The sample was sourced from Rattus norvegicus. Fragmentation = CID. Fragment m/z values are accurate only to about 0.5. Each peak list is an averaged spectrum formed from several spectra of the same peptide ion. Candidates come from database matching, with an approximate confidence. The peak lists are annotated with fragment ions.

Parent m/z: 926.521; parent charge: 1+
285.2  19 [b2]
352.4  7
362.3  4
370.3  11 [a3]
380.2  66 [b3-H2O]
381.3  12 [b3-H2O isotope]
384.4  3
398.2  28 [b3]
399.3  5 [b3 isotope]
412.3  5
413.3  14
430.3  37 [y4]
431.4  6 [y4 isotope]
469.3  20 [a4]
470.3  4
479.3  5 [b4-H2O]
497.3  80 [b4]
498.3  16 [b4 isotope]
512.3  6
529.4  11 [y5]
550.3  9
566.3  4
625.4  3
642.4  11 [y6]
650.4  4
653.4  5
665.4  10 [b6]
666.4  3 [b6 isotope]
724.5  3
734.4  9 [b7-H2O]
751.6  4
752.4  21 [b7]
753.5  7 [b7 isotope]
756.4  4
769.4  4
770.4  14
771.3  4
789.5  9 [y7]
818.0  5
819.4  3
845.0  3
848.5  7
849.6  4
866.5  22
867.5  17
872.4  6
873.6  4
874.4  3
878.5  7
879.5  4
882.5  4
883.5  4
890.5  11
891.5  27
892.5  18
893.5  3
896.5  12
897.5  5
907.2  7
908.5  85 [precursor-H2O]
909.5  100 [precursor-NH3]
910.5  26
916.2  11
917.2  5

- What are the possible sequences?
    HFIVPASR, probability 99%

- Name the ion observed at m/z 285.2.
  The m/z 285.2 peak is b2, meaning the first 2 residues (HF), charge 1+.

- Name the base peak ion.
  You are looking at precursor-NH3 at m/z 909.5, which corresponds to the whole peptide after loss of ammonia.